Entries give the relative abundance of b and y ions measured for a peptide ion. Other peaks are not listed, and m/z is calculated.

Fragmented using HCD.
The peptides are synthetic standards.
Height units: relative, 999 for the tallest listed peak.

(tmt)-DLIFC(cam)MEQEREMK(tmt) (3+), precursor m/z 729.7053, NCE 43
345.197 999 b1+
376.276 839 y1+
396.734 110 y4++
458.281 769 b2+
507.316 250 y2+
525.284 90 y6++
571.365 749 b3+
636.359 210 y3+
718.434 330 b4+
735.341 30 y9++
808.875 60 y10++
878.464 160 b5+
921.959 40 y12++
1009.505 40 b6+
1138.547 50 b7+
1178.604 40 y7+
1616.743 30 y10+

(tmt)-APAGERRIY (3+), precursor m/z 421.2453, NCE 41
182.081 50 y1+
295.165 10 y2+
301.207 999 b1+
304.187 30 y4++
398.260 30 b2+
406.235 40 b6++
451.266 50 y3+
469.297 80 b3+
481.264 110 y8++
526.319 80 b4+
607.367 10 y4+
655.361 40 b5+
793.432 10 y6+
811.462 10 b6+
864.469 10 y7+

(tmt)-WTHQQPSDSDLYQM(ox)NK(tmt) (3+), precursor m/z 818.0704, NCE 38
319.181 20 y3++
327.682 220 b3++
376.276 529 y1+
383.210 30 y4++
391.711 999 b4++
416.250 370 b1+
455.740 769 b5++
464.742 20 y5++
490.319 829 y2+
504.267 40 b6++
517.297 619 b2+
547.783 80 b7++
605.296 250 b8++
637.354 370 y3+
648.812 70 b9++
654.356 999 b3+
706.326 919 b10++
762.868 160 b11++
765.413 240 y4+
782.415 729 b4+
844.399 30 b12++
910.473 819 b5+
928.476 130 y5+
1041.560 50 y6+
1209.585 40 b8+
1411.644 80 b10+
1524.728 20 b11+
1542.731 30 y11+

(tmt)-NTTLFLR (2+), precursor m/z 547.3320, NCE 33
175.119 999 y1+
288.203 50 y2+
344.213 170 b1+
435.271 50 y3+
445.261 80 b2+
546.308 270 b3+
649.403 50 y5+
659.393 539 b4+
750.451 80 y6+
806.461 480 b5+
919.545 150 b6+

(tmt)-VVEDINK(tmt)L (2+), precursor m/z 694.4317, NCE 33
489.360 140 y2+
557.350 320 b3+
603.403 330 y3+
628.884 400 b7++
672.377 999 b4+
716.487 679 y4+
785.461 170 b5+
831.514 270 y5+
899.504 100 b6+

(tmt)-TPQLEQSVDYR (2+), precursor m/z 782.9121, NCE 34
175.119 110 y1+
331.218 370 b1+
338.182 999 y2+
453.209 20 y3+
556.329 50 b3+
617.807 10 y10++
639.310 10 y5+
669.413 40 b4+
767.368 30 y6+
798.456 40 b5+
896.411 20 y7+
926.514 20 b6+
1009.495 20 y8+
1013.547 10 b7+
1227.642 60 b9+
1234.606 90 y10+

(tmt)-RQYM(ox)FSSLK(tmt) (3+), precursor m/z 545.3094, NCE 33
193.639 80 b1++
245.184 60 y2++
257.669 140 b2++
288.700 30 y3++
332.216 30 y4++
339.200 130 b3++
376.276 999 y1+
386.271 70 b1+
412.718 270 b4++
486.252 140 b5++
489.360 569 y2+
529.768 270 b6++
573.284 160 b7++
576.392 949 y3+
629.826 70 b8++
663.424 629 y4+
677.393 40 b3+
810.492 270 y5+
1258.645 20 b8+

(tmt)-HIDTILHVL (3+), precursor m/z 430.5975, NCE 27
132.102 110 y1+
184.118 120 b1++
231.170 310 y2+
298.174 879 b3++
348.698 410 b4++
367.229 999 b1+
368.229 270 y3+
405.240 420 b5++
461.782 250 b6++
462.282 130 y8++
480.313 110 b2+
481.313 210 y4+
530.311 549 b7++
595.340 110 b3+
695.445 130 y6+
696.388 200 b4+
809.472 370 b5+
810.472 300 y7+
922.556 589 b6+
923.556 190 y8+

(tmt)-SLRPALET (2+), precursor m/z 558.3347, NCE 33
120.066 50 y1+
249.108 50 y2+
317.202 50 b1+
362.192 30 y3+
377.742 90 b5++
430.286 40 b2+
434.284 110 b6++
498.806 999 b7++
530.282 100 y5+
586.387 120 b3+
686.383 20 y6+
799.467 40 y7+
867.561 40 b6+
996.604 30 b7+